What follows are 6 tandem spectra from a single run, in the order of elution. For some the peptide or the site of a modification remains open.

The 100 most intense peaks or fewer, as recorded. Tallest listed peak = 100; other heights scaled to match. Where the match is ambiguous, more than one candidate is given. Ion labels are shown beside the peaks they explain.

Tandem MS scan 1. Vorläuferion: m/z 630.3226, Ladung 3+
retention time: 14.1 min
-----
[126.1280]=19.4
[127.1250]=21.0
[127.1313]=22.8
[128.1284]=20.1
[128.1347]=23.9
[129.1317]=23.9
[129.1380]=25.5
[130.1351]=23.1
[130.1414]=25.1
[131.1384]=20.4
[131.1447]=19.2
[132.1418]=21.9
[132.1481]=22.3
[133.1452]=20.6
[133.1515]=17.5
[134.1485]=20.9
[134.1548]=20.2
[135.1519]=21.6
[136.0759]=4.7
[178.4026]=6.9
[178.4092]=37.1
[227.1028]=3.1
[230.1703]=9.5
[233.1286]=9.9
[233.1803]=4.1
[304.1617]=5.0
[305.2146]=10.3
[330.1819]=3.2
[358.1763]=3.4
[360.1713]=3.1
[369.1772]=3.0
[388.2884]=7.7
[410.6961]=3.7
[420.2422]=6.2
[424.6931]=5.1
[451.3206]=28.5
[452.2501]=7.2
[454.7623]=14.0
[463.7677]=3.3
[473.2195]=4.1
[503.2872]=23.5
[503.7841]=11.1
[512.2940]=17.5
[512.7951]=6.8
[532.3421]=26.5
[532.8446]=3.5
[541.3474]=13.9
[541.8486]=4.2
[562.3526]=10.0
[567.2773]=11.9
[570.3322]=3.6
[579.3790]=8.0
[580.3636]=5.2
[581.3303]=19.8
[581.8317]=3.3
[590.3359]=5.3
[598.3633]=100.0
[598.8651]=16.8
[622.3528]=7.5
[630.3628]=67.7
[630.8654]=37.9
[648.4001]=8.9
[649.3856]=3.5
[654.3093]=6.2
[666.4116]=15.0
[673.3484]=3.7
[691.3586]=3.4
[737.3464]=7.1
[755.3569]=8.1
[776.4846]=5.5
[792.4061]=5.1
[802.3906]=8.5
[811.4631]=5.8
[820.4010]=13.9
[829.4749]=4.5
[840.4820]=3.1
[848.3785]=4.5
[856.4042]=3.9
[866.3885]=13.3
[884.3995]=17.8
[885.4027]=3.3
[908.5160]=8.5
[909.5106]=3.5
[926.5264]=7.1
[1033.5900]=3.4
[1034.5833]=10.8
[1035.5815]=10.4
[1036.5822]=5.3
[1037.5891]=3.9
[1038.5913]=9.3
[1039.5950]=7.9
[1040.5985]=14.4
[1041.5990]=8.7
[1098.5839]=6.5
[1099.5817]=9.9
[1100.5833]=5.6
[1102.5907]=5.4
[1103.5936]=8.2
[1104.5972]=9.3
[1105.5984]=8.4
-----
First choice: not identified
Observed mass: 1887.946 Da

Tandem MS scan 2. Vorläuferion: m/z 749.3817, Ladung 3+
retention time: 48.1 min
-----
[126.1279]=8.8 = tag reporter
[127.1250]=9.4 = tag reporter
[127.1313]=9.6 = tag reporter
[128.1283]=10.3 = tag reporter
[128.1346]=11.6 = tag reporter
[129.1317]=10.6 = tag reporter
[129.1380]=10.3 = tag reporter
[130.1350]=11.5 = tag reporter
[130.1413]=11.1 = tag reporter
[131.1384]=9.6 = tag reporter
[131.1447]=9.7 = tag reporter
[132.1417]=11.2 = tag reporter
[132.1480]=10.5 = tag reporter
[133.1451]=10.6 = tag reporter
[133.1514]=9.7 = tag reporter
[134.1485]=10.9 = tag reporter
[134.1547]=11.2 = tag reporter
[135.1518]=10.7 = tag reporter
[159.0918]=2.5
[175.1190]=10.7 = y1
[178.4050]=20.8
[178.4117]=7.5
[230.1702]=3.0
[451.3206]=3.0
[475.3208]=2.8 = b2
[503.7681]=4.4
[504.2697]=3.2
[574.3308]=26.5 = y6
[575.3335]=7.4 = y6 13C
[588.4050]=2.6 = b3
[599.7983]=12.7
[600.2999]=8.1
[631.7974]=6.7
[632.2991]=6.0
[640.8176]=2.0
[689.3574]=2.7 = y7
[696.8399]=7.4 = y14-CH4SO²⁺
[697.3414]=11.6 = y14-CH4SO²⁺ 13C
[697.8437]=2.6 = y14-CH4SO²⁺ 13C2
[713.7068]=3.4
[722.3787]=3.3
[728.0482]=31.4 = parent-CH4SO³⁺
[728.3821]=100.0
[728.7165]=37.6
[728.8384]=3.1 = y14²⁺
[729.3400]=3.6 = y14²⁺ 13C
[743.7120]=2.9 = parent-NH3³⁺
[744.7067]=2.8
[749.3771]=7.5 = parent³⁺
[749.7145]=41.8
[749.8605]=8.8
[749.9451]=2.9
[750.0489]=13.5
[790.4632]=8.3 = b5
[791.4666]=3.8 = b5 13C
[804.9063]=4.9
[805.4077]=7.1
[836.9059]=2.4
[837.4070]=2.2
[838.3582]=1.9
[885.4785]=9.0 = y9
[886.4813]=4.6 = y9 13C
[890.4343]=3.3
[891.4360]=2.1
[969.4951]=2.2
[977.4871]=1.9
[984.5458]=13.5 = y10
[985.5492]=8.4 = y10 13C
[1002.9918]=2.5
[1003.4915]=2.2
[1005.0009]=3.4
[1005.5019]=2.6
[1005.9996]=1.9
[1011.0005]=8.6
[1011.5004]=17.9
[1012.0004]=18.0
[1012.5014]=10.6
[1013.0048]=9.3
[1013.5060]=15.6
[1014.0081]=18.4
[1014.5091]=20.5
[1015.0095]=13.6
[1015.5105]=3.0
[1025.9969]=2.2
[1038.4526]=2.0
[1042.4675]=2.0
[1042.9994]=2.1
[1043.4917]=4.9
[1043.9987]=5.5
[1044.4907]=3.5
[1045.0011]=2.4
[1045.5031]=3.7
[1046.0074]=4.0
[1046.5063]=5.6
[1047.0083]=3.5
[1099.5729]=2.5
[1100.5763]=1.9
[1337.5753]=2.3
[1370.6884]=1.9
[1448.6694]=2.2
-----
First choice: (tmtpro)-GLLSDSM(ox)TDVPVDTGVAAR and a sodium ion in place of a proton (+21.982 Da), position not fixed by the fragments [90%]
Observed mass: 2245.123 Da

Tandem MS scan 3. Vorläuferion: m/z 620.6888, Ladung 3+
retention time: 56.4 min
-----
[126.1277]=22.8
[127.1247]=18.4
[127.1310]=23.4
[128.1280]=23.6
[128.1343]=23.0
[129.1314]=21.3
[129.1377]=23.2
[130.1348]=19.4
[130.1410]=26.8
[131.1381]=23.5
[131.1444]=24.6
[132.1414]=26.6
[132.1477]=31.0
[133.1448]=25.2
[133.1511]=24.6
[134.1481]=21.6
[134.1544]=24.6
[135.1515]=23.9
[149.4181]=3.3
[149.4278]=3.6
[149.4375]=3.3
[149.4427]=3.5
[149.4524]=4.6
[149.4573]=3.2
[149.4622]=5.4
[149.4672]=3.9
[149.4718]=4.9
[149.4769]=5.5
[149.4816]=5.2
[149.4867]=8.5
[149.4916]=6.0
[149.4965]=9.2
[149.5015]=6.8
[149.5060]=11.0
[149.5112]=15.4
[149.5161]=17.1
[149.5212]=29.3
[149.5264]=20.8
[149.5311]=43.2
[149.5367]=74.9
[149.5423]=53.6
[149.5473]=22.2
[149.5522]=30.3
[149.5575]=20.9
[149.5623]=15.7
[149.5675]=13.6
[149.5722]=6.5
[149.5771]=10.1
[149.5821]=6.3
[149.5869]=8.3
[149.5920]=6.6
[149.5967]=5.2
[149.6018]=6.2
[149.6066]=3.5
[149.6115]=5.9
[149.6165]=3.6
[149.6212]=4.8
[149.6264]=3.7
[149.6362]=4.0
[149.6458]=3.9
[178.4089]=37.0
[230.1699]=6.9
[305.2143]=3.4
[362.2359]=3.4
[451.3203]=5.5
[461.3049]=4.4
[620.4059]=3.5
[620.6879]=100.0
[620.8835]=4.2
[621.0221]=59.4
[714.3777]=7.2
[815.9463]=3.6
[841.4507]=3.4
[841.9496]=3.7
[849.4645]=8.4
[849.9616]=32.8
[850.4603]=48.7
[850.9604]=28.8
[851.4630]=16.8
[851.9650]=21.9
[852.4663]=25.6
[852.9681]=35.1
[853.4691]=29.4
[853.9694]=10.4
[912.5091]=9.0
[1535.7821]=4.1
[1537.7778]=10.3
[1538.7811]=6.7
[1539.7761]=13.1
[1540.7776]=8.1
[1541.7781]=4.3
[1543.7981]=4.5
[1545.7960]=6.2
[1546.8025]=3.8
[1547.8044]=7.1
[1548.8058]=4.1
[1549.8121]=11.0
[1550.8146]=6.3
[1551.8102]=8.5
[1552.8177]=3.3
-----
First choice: unidentified
Observed mass: 1859.045 Da

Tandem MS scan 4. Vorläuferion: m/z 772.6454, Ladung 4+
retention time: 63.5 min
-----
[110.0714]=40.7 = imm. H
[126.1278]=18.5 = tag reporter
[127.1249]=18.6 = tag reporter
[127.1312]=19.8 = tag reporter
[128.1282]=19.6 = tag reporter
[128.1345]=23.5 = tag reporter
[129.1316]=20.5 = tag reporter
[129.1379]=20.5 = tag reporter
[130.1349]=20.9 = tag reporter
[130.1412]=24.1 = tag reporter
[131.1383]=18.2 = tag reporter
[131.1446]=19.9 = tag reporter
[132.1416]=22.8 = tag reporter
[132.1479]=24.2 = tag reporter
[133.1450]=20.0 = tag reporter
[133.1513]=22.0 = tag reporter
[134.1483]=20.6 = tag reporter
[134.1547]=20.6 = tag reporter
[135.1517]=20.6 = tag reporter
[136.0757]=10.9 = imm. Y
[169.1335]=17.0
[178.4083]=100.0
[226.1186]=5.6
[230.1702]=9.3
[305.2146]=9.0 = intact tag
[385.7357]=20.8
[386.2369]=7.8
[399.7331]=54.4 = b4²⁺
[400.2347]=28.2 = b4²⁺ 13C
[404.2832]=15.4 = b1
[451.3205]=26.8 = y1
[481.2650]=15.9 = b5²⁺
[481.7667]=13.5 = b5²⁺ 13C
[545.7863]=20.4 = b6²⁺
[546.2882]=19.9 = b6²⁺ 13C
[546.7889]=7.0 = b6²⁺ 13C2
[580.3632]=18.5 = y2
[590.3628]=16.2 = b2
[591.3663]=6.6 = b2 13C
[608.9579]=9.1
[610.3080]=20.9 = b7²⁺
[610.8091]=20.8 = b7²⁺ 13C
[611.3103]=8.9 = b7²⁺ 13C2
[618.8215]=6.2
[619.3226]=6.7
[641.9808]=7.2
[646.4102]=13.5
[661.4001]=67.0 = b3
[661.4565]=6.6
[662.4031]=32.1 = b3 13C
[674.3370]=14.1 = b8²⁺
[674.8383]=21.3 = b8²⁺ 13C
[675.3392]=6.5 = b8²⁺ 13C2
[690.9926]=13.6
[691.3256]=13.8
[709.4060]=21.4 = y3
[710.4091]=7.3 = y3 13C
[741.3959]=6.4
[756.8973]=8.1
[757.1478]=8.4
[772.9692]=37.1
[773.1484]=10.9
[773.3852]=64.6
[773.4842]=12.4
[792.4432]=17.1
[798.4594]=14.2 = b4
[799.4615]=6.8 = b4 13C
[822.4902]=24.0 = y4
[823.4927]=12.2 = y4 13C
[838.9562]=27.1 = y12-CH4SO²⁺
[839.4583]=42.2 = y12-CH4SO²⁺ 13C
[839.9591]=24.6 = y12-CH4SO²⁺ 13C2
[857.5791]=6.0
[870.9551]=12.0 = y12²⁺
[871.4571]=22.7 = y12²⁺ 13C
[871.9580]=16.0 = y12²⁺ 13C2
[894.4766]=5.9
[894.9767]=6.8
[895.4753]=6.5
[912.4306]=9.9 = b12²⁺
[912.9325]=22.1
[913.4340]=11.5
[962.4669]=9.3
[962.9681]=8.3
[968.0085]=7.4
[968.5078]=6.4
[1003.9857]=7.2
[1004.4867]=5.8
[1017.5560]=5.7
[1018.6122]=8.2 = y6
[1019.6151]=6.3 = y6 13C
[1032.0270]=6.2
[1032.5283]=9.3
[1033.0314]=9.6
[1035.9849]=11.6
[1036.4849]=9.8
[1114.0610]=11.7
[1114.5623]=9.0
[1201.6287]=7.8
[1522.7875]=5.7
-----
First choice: (tmtpro)-VWAHYEEQPVEEVM(ox)PVLEEK(tmtpro) plus a sodium ion in place of a proton (+21.982 Da), site not determined [90%]
Observed mass: 3086.552 Da

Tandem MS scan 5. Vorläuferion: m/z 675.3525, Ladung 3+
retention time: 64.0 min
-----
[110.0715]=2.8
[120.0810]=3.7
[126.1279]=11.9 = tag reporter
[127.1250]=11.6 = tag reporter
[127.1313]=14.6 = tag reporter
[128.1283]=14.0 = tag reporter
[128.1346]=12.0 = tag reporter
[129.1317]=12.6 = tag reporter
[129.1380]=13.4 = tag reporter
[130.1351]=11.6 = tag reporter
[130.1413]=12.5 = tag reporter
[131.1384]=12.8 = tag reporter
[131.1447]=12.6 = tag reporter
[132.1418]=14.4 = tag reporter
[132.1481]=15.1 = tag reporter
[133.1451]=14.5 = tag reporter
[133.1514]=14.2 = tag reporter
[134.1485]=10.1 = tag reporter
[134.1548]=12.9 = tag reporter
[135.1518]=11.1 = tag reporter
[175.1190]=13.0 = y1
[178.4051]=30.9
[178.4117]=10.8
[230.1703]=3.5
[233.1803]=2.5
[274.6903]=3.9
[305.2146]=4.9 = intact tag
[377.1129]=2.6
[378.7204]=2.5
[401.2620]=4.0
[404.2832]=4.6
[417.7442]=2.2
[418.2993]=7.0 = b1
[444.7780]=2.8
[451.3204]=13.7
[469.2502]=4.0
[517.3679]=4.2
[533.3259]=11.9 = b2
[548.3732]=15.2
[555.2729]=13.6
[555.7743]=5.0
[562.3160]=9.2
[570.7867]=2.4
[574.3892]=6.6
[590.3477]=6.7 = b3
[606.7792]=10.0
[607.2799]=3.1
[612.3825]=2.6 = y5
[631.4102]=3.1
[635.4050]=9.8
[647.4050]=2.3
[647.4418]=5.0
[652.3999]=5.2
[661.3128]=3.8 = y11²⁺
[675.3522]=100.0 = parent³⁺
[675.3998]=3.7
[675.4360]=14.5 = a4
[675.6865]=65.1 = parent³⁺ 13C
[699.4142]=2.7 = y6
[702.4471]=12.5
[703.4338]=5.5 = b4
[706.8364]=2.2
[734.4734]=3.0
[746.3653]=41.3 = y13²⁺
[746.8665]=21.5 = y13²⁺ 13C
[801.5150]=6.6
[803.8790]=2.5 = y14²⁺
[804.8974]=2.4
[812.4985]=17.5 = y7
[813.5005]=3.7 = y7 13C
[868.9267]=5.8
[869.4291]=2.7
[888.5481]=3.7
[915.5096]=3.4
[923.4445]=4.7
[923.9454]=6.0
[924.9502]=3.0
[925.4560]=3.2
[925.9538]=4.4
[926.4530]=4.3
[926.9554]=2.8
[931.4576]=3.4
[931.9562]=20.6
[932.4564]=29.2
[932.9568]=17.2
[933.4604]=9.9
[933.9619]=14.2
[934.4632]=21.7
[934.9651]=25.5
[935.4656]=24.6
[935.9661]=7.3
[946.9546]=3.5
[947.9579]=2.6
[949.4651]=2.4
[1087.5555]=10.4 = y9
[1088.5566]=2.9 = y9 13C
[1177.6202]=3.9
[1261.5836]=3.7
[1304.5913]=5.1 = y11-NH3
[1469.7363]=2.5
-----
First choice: (tmtpro)-LDGIPDC(cam)DISPVQIR and a sodium ion in place of a proton (+21.982 Da), position not fixed by the fragments [90%]
Observed mass: 2023.036 Da

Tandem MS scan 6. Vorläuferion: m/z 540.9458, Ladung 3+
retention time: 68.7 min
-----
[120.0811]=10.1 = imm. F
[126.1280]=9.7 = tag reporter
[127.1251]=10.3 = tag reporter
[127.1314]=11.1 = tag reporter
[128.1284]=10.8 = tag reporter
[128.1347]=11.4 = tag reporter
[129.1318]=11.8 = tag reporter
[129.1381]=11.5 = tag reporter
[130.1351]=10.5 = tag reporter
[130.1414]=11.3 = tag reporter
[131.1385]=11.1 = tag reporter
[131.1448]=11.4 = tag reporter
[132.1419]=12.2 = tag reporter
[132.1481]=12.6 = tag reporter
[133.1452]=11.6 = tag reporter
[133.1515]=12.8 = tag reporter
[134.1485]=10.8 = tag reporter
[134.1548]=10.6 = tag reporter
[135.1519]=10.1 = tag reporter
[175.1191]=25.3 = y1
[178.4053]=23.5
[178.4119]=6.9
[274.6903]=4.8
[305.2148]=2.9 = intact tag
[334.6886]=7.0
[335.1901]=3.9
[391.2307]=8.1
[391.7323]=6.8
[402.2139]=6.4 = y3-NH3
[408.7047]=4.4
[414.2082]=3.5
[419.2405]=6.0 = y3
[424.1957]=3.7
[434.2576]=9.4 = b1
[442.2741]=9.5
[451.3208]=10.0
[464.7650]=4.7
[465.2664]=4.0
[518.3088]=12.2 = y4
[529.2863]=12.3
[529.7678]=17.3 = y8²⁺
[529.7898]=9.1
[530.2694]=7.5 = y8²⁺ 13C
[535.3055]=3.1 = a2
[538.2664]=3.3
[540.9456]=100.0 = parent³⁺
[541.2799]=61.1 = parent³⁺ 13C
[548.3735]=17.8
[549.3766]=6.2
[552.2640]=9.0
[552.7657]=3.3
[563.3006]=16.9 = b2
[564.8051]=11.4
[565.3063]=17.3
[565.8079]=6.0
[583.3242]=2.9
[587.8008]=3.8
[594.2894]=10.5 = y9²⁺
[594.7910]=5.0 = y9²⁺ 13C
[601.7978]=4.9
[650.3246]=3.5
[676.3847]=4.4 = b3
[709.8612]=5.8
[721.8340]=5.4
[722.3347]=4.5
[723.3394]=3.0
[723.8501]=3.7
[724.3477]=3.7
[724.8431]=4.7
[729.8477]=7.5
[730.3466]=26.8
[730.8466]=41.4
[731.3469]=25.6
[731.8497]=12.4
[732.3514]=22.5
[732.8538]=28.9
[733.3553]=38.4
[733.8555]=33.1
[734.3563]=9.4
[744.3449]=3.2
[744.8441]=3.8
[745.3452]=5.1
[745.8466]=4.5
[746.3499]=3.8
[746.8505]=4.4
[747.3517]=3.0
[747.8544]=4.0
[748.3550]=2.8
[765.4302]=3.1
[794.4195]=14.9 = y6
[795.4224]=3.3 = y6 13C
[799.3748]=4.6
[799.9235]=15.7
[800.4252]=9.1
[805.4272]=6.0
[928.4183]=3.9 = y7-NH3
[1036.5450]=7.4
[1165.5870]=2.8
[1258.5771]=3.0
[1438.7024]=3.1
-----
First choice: (tmtpro)-EELEFEVPFR, carrying a sodium ion in place of a proton (+21.982 Da) at an undetermined site [90%]
Observed mass: 1619.816 Da

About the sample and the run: The biological material was derived from Homo sapiens. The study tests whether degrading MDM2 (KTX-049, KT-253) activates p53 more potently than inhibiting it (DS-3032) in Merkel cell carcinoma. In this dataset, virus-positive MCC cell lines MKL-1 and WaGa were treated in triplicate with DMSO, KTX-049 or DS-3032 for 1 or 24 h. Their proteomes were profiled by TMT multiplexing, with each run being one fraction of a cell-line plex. Cells lysed in 8 M urea/EPPS, reduced (TCEP), alkylated (iodoacetamide), methanol-chloroform precipitated, trypsin digested, TMT labelled and fractionated; analysed on Orbitrap Fusion Lumos. The protease here was trypsin. The peptide ions were fragmented by HCD; the mass spectrometer was Orbitrap Fusion Lumos.